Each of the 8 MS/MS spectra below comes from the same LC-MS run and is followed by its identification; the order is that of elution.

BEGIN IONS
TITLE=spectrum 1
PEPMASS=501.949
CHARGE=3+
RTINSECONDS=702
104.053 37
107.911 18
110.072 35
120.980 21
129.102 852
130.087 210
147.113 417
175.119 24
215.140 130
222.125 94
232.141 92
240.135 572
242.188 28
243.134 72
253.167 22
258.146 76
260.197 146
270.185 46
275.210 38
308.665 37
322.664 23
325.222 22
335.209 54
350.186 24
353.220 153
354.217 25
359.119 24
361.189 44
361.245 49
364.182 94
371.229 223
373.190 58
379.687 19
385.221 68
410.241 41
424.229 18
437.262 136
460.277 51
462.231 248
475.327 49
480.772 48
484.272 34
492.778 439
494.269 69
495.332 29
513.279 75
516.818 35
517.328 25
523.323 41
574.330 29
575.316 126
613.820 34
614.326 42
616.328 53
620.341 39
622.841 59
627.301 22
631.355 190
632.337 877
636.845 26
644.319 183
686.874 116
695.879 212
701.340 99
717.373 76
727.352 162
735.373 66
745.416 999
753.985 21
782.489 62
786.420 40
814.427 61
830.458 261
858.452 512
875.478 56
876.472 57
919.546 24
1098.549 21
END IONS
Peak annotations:
y1 +K 147.11
y2 +K 275.21
y4 +SL 475.33
y7 +GHI 782.49
y8 +H 919.55
y8++ 460.28
y9++ +L 516.82
y10++ +D 574.33
y11++ +N 631.36
y12++ +E 695.88
b2 +IE 243.13
y1-H2O 129.10
y1-NH3 130.09
y11-NH3++ 622.84
y12-H2O++ 686.87
a2 215.14
imm(H) 110.07
Proposed peptide: IENDLHGHISLKK - 99%
Modifications: none | Formula: C66H110N20O20 | Monoisotopic mass: 1502.8205 Da | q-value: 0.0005 | Protein's organism: Methanococcus maripaludis | Precursor neutral mass: 1502.825 Da | Order taken from the database: G7-I9, S10-L11
Further peaks fit a co-eluting peptide: IRDQMTLK (2+, m/z 502.78): y2 260.20, y3 361.25, b3 385.22, b4 513.28, y5 620.34, b5 644.32, y6 735.37, b7 858.45

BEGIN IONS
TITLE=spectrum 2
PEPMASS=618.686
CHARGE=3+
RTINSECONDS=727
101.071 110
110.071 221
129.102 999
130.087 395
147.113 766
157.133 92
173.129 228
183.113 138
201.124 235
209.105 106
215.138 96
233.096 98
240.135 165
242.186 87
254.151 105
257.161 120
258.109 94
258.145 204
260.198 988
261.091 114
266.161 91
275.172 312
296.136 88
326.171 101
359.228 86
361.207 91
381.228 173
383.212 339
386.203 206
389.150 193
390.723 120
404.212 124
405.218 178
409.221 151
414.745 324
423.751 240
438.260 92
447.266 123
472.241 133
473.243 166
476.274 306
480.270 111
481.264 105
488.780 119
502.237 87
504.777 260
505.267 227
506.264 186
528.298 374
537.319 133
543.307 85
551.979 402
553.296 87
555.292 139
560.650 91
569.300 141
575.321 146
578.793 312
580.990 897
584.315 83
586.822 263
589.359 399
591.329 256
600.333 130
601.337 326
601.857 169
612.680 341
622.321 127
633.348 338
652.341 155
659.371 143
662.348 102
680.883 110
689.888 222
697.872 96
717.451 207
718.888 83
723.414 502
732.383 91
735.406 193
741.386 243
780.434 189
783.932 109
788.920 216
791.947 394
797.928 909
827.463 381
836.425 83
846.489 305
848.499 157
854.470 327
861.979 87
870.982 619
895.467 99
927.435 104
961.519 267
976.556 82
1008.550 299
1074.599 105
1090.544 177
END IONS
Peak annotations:
y1 +K 147.11
y2 +I 260.20
y4 +SE 476.27
y5 +I 589.36
y6 +K 717.45
y6++ 359.23
y7 +E 846.49
y7++ 423.75
y8 +D 961.52
y8++ 481.26
y9 +L 1074.60
y10++ +K 601.86
y11++ +D 659.37
y12++ +K 723.41
y13++ +H 791.95
y13+++ 528.30
y14++ +A 827.46
y14+++ 551.98
y15++ +S 870.98
y15+++ 580.99
b2 +IS 201.12
b4 +AH 409.22
b5 +K 537.32
b6 +D 652.34
b7 +K 780.43
b7++ 390.72
b8++ +L 447.27
b9 +D 1008.55
b9++ 504.78
b10++ +E 569.30
b11++ +K 633.35
b12++ +I 689.89
b14++ +SE 797.93
b15++ +I 854.47
y1-H2O 129.10
y1-NH3 130.09
y2-H2O 242.19
y7-H2O++ 414.75
y15-H2O++ 861.98
b2-H2O 183.11
b3-H2O 254.15
b8-H2O++ 438.26
b12-H2O++ 680.88
b14-H2O++ 788.92
a2 173.13
p-H2O+++ 612.68
AH internal 209.11
EK-H2O internal 240.14
EK internal 258.15
HK internal 266.16
SAH internal 296.14
DKLD internal 472.24
imm(H) 110.07
Proposed peptide: ISAHKDKLDEKISEIK - 99%
Modifications: none | Formula: C81H140N22O27 | Monoisotopic mass: 1853.0258 Da | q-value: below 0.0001 | Protein's organism: Methanococcus maripaludis | Precursor neutral mass: 1853.036 Da | Order taken from the database: S13-E14
Further peaks fit a co-eluting peptide: MEQIIKEM[+15.9949]AK (2+, m/z 618.82): b2 261.09, b3 389.15, b4 502.24, y5 622.32, y6 735.41, y8 976.56

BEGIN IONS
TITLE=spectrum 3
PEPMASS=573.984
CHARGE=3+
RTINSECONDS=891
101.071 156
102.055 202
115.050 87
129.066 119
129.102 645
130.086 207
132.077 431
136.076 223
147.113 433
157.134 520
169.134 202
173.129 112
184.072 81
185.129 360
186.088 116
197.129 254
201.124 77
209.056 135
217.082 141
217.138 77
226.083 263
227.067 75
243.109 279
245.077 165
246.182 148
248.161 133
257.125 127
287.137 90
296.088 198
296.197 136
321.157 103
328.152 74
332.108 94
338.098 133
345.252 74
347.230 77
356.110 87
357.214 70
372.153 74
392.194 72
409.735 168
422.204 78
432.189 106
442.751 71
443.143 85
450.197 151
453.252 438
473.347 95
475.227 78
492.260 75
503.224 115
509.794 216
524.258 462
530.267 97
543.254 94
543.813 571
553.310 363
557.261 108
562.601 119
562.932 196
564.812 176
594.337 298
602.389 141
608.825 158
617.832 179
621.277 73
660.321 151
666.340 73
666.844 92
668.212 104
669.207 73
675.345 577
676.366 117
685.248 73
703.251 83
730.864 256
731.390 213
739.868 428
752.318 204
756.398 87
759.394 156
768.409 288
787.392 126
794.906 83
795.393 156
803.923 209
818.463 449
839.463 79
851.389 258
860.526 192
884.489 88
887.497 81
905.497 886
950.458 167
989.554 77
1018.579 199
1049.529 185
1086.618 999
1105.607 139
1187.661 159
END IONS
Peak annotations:
y1 +K 147.11
y2 +T 248.16
y3 +V 347.23
y9 860.53
y11 +PE 1086.62
y11++ 543.81
y12 +T 1187.66
y12++ 594.34
y16++ 768.41
y17++ +A 803.92
b2 +IA 185.13
y1-H2O 129.10
y1-NH3 130.09
y15-NH3++ 731.39
a2 157.13
AGG internal 186.09
AGGA internal 257.13
TGAG internal 287.14
TPE internal 328.15
imm(E) 102.06
imm(Y) 136.08
Proposed peptide: IAGGAYTPETGAGKVVTK - 99%
Modifications: none | Formula: C76H126N20O25 | Monoisotopic mass: 1718.9203 Da | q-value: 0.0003 | Protein's organism: Methanococcus maripaludis | Precursor neutral mass: 1718.930 Da | Order taken from the database: G3-Y6, P8-E9, T10-V15
Further peaks fit a co-eluting peptide: NQEDESLSSEEKVVK (3+, m/z 574.28): b2 243.11, y2 246.18, y3 345.25, b3 372.15, y4 473.35, y5 602.39, b6 703.25, y7 818.46, y8 905.50, y9 1018.58, y10 1105.61

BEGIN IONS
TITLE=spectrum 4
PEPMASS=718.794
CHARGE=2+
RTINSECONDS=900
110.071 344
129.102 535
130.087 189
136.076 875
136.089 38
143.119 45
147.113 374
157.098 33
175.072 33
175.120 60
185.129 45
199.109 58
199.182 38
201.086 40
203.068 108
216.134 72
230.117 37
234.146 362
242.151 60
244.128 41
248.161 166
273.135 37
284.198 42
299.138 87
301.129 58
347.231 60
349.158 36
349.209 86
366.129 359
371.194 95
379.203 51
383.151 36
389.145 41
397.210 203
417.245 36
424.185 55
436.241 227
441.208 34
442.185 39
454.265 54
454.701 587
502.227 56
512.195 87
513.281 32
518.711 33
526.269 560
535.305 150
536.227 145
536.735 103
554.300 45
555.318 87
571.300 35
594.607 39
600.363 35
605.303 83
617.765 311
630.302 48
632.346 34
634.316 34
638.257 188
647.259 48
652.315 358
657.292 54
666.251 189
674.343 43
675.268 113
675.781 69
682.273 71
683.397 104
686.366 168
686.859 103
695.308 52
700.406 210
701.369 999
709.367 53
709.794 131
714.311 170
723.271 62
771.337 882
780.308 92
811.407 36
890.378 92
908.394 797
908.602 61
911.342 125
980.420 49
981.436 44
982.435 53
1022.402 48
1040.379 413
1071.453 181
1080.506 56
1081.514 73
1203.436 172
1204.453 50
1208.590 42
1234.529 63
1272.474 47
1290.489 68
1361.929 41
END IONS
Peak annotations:
y1 +K 147.11
y2 +S 234.15
y3 +Y 397.21
y5 +ME 657.29
y6 +G 714.31
y7 +G 771.34
y8 +H 908.39
y8++ 454.70
y9 +Y 1071.45
y9++ 536.23
y10 +Y 1234.53
y10++ 617.77
y11++ +D 675.27
b2 +SD 203.07
b3 +Y 366.13
b5 +YH 666.25
b6 +G 723.27
b7 +G 780.31
b8 +M 911.34
b9 +E 1040.38
b10 +Y 1203.44
b11 +S 1290.49
y1-H2O 129.10
y1-NH3 130.09
y2-H2O 216.13
y3-H2O 379.20
y8-H2O 890.38
b11-H2O 1272.47
a2 175.07
a5 638.26
p-H2O++ 709.79
YH-CO internal 273.14
YH internal 301.13
HGGM internal 383.15
imm(H) 110.07
imm(Y) 136.08
Proposed peptide: SDYYHGGMEYSK - 99%
Modifications: none | Formula: C63H85N15O22S | Monoisotopic mass: 1435.5714 Da | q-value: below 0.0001 | Protein's organism: Methanococcus maripaludis | Precursor neutral mass: 1435.573 Da | Order taken from the database: none

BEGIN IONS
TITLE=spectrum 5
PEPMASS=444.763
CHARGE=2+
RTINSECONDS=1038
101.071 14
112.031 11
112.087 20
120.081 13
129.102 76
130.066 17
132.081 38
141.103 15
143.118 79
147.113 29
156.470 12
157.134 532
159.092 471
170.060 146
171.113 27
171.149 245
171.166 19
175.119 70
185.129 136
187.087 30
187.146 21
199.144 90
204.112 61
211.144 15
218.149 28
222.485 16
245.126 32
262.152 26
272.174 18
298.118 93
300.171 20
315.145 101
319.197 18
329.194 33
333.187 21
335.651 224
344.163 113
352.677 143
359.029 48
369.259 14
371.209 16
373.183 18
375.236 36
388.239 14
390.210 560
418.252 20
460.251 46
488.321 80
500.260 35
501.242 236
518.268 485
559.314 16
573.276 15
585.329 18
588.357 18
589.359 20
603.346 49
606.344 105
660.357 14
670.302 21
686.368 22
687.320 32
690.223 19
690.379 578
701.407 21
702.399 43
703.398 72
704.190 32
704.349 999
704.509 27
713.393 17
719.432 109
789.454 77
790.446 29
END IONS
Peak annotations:
y1 +R 175.12
y2 +S 262.15
y3 +I 375.24
y4 +I 488.32
y5 +D 603.35
y6 +S 690.38
y7 +V 789.45
b2 +VV 199.14
y2-NH3 245.13
y5-H2O 585.33
a2 171.15
imm(R-NH3) 112.09
Proposed peptide: VVSDIISR - 99%
Modifications: none | Formula: C38H69N11O13 | Monoisotopic mass: 887.5076 Da | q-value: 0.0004 | Precursor neutral mass: 887.511 Da | Order taken from the database: none

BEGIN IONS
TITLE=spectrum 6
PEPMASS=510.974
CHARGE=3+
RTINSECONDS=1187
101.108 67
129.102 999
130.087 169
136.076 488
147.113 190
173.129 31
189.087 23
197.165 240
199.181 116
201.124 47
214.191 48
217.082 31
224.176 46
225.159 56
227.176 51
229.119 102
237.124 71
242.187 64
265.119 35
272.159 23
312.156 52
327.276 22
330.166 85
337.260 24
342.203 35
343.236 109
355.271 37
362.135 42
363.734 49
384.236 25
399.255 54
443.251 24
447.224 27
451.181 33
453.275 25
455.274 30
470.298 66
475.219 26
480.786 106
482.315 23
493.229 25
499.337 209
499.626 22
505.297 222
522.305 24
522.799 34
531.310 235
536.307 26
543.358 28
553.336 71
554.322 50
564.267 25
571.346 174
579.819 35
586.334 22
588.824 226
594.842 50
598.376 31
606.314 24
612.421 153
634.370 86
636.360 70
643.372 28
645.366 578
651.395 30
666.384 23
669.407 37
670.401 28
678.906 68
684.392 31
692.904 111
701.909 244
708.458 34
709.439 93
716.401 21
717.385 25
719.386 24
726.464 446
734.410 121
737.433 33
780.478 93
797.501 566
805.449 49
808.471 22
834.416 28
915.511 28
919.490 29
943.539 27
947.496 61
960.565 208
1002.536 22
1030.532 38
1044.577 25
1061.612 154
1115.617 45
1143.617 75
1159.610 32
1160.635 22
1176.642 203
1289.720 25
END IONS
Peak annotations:
y1 +K 147.11
y3 +PV 343.24
y4 +R 499.34
y5 +I 612.42
y6 +N 726.46
y6++ 363.73
y7 +A 797.50
y7++ 399.26
y8 +Y 960.57
y8++ 480.79
y9 +T 1061.61
y9++ 531.31
y10 +D 1176.64
y10++ 588.82
y11 +L 1289.72
y11++ 645.37
y12++ +I 701.91
b2 +KI 242.19
b3 +L 355.27
b4 +D 470.30
b5 +T 571.35
b6 +Y 734.41
b7 +A 805.45
b8 +N 919.49
b10++ +IR 594.84
b11++ +P 643.37
b12++ +V 692.90
y1-H2O 129.10
y1-NH3 130.09
y4-NH3 482.32
y6-NH3 709.44
y7-NH3 780.48
y8-NH3 943.54
y9-NH3 1044.58
y9-H2O++ 522.31
y9-NH3++ 522.80
y10-NH3 1159.61
y10-H2O++ 579.82
y11-H2O++ 636.36
b2-H2O 224.18
b2-NH3 225.16
b3-H2O 337.26
b4-NH3 453.28
b5-H2O 553.34
b5-NH3 554.32
b6-H2O 716.40
b6-NH3 717.39
b10-NH3++ 586.33
b12-NH3++ 684.39
a1 101.11
a2 214.19
a3 327.28
p-NH3+++ 505.30
DT-CO internal 189.09
IL-CO internal 199.18
LD-CO internal 201.12
DT internal 217.08
IL internal 227.18
LD internal 229.12
TY-CO internal 237.12
TY internal 265.12
LDT-H2O internal 312.16
LDT internal 330.17
ILD internal 342.20
NIR internal 384.24
ILDT internal 443.25
DTYA internal 451.18
ANIR internal 455.27
LDTY internal 493.23
imm(Y) 136.08
Proposed peptide: KILDTYANIRPVK - 99%
Modifications: none | Formula: C70H119N19O19 | Monoisotopic mass: 1529.8930 Da | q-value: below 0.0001 | Protein's organism: Methanococcus maripaludis | Precursor neutral mass: 1529.900 Da | Order taken from the database: none

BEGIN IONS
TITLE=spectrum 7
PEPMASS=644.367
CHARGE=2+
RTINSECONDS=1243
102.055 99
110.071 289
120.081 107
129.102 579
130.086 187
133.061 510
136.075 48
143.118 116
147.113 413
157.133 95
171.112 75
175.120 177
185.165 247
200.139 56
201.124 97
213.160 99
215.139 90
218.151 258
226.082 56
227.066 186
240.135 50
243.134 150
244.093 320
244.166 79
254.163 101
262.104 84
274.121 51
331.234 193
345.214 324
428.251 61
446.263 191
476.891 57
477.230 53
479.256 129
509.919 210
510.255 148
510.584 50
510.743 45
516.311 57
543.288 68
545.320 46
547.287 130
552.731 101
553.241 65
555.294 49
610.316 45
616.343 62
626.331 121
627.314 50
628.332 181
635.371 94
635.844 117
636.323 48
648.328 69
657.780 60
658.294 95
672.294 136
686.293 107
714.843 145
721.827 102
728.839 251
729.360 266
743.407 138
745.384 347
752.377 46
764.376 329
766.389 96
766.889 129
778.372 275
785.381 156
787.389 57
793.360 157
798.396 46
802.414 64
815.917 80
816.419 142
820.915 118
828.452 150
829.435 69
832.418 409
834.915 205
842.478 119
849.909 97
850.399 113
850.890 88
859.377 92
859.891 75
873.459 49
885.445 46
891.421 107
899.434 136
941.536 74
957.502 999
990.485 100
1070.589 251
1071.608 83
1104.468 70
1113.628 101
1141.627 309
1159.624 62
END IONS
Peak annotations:
y1 +K 147.11
y2 +A 218.15
y3 +L 331.23
y4 +D 446.26
b2 +GI 171.11
b5 +TRD 543.29
b7 +TV 743.41
b8 +V 842.48
b9 +D 957.50
b9++ 479.26
b10 +L 1070.59
b11 +A 1141.63
y1-H2O 129.10
y1-NH3 130.09
y2-H2O 200.14
y2-NH3 201.12
y4-H2O 428.25
b6-H2O 626.33
b6-NH3 627.31
a2 143.12
a3 244.17
a11 1113.63
p-H2O++ 635.37
Proposed peptide: GITRDTVVDLAK - 99%
Modifications: none | Formula: C55H98N16O19 | Monoisotopic mass: 1286.7194 Da | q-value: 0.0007 | Protein's organism: Methanococcus maripaludis | Precursor neutral mass: 1286.719 Da | Order taken from the database: G1-I2, T3-D5, T6-V7

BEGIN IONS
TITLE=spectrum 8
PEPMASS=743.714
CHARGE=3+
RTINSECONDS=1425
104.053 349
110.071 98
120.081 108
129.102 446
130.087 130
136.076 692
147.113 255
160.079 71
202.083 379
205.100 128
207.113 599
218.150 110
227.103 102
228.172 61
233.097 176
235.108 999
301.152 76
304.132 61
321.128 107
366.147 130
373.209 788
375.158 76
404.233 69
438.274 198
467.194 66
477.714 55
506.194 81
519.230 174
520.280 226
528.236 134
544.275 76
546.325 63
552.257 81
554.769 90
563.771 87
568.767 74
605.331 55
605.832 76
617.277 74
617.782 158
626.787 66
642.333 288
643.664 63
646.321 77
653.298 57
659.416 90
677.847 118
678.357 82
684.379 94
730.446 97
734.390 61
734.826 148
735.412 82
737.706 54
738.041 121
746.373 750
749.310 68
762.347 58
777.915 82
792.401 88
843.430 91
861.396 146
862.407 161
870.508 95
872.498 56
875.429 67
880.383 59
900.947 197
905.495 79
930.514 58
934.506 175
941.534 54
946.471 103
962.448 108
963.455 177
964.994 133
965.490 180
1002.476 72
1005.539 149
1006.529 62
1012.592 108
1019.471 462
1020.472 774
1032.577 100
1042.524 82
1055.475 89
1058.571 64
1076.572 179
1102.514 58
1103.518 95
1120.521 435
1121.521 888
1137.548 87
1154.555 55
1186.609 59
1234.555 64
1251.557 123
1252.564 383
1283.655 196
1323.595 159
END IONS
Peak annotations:
y1 +K 147.11
y2 +A 218.15
y3 +W 404.23
y6 +KME 792.40
y7 +L 905.50
y10 +SGH 1186.61
y11 +P 1283.66
y11++ 642.33
y12++ +A 677.85
y13++ +L 734.39
y14++ +S 777.92
y15++ +M 843.43
y16++ +D 900.95
y17++ +K 964.99
y17+++ 643.66
b2 +SN 202.08
b3 +V 301.15
b5 +KD 544.28
b7 +MS 762.35
b8 +L 875.43
b9 +A 946.47
y1-H2O 129.10
y1-NH3 130.09
p-H2O+++ 737.71
p-NH3+++ 738.04
imm(M) 104.05
imm(H) 110.07
y17++ iso1 965.49
Proposed peptide: SNVKDMSLAPSGHLKMEWAK - 99%
Modifications: none | Formula: C97H157N27O29S2 | Monoisotopic mass: 2228.1082 Da | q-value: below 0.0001 | Protein's organism: Methanococcus maripaludis | Precursor neutral mass: 2228.120 Da | Order taken from the database: S1-N2, S11-H13, K15-E17
Further peaks fit a co-eluting peptide: YAMTGTDPEFPEK (2+, m/z 743.33): b2 235.11, b3 366.15, y3 373.21, b4 467.19, y4 520.28, y6 746.37, y7 861.40, y8 962.45, y9 1019.47, y10 1120.52, y11 1251.56

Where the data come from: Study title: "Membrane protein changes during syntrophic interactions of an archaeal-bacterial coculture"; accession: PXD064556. The study's record names Nitratidesulfovibrio vulgaris str. Hildenborough and Methanococcus maripaludis S2. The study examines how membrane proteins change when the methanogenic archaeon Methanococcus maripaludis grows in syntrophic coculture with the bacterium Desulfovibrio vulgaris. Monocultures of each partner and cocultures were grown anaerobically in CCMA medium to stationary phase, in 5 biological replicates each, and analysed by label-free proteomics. Sample details: treatment: monoculture; material: whole cells; medium: CCMA medium, anaerobic, 37 °C; time: stationary phase. Digestion protease: trypsin. Instrument: Orbitrap Exploris 480, HCD.